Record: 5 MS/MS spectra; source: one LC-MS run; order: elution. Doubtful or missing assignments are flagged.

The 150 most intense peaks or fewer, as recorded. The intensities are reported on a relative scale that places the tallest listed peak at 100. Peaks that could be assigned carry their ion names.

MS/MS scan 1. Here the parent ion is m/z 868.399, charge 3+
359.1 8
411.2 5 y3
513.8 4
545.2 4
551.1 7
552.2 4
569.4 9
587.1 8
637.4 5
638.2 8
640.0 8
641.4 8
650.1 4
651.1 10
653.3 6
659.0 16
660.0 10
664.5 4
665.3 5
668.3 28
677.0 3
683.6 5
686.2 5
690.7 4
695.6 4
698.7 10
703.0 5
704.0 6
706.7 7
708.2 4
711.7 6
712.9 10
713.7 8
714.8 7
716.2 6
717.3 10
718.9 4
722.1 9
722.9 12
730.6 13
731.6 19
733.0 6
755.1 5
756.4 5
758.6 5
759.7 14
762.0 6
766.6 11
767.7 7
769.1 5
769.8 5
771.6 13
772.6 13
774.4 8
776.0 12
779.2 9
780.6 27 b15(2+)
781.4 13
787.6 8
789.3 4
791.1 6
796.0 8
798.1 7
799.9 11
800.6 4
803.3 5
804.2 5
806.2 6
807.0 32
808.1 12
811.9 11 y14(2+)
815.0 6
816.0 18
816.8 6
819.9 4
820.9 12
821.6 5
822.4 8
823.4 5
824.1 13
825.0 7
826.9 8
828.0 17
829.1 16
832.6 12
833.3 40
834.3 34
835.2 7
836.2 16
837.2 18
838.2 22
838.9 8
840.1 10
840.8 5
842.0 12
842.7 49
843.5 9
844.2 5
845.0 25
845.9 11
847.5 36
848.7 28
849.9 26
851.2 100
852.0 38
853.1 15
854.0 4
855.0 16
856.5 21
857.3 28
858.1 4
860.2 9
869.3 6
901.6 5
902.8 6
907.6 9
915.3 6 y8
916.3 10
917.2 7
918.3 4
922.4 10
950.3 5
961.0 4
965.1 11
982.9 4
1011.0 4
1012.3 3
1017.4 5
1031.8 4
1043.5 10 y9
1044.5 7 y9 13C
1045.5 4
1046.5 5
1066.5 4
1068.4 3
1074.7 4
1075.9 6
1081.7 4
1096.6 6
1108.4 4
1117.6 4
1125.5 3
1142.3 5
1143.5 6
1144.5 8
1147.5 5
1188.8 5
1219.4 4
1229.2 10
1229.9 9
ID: ARVANPSGNLTDTYVQDC(+57.02)GDGTYK selected as M+1
Confidence: speculative, 25%
Other candidates: ARVANPSGN(+0.98)LTDTYVQDC(+57.02)GDGTYK [speculative, 15%]; ARVANPSGNLTDTYVQ(+0.98)DC(+57.02)GDGTYK [speculative, 10%]; ARVAN(+0.98)PSGNLTDTYVQDC(+57.02)GDGTYK [speculative, 5%]

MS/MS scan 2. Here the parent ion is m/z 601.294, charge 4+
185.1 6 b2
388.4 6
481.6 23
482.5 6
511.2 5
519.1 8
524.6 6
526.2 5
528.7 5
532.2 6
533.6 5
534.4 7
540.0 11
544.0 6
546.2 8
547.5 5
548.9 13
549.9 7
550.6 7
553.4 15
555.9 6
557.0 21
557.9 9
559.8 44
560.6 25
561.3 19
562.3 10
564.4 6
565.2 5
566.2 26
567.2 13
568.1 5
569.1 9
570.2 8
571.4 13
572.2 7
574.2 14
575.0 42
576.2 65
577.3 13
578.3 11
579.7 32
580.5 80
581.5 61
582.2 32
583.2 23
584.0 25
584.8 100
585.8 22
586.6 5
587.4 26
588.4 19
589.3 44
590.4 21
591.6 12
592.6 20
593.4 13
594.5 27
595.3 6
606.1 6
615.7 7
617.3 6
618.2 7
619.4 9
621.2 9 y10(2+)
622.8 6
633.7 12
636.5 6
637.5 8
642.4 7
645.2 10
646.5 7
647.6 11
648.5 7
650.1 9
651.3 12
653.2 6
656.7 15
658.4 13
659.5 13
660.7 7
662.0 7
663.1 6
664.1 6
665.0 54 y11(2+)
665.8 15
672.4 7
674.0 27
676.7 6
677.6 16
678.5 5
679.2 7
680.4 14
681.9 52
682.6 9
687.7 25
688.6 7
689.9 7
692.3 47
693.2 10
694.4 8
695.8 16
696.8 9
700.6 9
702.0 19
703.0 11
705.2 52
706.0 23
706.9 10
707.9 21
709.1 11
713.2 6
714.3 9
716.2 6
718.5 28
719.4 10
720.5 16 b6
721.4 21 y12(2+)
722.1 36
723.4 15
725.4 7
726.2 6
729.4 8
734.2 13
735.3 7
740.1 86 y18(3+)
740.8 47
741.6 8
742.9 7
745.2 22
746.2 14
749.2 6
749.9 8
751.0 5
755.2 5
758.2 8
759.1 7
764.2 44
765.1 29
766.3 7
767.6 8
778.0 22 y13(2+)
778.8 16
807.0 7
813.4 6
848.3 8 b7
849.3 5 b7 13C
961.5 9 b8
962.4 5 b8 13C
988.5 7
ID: LADEQYQLLSSAH(+57.02)AVEMFHR
Confidence: speculative, 30%
Other candidates: LADEQYQLLSSAHAVEM(+57.02)FHR [speculative, 10%]; LADEQYQLLSSAHAVEMFH(+57.02)R [speculative, 10%]; LADEQYQLLSSAHAVE(+57.02)MFHR [speculative, 5%]

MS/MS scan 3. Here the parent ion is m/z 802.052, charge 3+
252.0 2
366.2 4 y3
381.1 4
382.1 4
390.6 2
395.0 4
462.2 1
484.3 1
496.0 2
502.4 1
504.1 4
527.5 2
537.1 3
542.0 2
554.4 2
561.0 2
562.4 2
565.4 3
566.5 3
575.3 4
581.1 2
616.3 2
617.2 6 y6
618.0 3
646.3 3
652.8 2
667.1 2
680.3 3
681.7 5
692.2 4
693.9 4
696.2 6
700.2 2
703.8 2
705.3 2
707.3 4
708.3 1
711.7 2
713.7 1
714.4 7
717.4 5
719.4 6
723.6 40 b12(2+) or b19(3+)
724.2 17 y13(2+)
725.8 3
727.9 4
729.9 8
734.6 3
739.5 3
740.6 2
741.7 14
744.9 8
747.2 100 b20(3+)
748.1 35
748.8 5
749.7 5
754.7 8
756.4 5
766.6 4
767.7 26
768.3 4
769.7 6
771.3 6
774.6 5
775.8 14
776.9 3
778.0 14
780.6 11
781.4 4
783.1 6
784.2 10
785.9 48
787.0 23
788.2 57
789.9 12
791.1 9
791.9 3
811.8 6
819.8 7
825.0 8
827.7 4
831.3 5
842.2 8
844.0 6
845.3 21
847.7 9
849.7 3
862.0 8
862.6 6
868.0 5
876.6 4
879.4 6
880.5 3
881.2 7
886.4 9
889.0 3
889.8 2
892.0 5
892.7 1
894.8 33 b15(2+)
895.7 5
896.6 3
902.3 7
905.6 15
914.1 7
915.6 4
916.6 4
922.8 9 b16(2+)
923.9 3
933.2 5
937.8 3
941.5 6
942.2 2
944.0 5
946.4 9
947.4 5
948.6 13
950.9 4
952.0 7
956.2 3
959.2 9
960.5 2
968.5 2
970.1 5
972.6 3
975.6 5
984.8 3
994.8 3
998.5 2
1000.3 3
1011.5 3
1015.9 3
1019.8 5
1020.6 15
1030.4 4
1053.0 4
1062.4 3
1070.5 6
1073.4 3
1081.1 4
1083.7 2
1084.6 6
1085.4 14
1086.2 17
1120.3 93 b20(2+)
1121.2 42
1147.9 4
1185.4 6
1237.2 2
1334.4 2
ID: (+57.02)-ARGEELDEDLFLQLTGGHEAF
Confidence: tentative, 55%

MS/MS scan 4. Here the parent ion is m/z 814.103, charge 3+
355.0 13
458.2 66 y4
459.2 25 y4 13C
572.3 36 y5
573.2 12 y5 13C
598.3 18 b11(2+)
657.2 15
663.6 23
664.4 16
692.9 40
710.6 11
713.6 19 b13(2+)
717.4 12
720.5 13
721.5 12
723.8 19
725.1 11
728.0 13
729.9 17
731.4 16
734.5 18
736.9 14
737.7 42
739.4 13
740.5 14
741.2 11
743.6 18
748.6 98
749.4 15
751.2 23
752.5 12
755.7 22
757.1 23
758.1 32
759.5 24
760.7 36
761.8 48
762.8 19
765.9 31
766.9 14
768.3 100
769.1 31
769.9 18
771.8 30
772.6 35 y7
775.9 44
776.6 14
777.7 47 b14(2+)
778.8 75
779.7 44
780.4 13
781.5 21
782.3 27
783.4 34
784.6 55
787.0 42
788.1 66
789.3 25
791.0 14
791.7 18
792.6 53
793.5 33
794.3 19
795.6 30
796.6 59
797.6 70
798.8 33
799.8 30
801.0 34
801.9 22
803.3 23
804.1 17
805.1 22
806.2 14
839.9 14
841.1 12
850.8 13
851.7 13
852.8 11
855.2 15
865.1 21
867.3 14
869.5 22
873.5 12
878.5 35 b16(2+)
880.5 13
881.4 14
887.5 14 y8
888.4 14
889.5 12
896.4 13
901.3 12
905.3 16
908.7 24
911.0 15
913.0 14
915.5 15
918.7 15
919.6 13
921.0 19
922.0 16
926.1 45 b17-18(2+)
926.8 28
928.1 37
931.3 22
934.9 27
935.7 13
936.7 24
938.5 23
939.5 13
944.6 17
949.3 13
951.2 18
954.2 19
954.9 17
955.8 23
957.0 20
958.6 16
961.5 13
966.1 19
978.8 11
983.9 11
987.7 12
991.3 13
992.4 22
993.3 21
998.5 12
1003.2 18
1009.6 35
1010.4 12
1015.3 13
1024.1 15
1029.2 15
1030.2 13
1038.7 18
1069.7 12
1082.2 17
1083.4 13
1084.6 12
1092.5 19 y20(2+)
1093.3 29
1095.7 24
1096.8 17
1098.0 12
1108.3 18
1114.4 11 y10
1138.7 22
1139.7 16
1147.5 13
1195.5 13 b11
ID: (+57.02)-AQPVVMATVQLMVQDSLNPTLK
Confidence: speculative, 30%

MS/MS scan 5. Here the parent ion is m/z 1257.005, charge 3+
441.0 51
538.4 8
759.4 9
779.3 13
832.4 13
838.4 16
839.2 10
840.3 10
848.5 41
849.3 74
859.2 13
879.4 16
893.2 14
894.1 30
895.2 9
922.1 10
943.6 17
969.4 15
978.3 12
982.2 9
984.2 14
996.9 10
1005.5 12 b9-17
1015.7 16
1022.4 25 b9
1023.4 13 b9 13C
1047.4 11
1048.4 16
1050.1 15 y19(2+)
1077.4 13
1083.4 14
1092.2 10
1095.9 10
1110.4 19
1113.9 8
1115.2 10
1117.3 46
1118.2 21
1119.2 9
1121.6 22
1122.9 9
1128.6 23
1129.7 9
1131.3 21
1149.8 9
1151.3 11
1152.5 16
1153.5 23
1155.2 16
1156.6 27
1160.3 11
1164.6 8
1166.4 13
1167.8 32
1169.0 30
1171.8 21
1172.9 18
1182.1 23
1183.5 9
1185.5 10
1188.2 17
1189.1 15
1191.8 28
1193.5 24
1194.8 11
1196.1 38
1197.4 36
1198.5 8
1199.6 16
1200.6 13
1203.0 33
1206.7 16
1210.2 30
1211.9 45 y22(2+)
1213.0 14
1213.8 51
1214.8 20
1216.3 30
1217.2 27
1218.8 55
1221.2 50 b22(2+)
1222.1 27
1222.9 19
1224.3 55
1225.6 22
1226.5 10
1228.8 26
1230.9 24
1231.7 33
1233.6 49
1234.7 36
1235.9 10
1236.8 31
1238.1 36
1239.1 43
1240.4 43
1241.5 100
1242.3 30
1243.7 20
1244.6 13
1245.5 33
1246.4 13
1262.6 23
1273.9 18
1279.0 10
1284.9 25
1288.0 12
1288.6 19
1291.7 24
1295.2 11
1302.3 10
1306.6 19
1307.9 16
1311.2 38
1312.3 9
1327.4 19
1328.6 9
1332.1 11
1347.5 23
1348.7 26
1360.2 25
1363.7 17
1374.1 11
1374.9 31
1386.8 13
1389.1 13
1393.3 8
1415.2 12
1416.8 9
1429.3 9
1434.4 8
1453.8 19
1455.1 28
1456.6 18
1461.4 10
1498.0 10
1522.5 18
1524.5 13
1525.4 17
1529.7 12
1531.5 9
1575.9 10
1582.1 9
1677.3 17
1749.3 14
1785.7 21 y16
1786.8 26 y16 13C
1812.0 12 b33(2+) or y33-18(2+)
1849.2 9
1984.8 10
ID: (+57.02)-ASHIQLDSLPEVPLLVDVPC(+57.02)LSAQLDDSILNIVK
Confidence: speculative, 35%

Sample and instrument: Protein cleavage by trypsin. Fragmentation was done with CID. Low-resolution MS/MS; allow 0.5 m/z on fragment masses.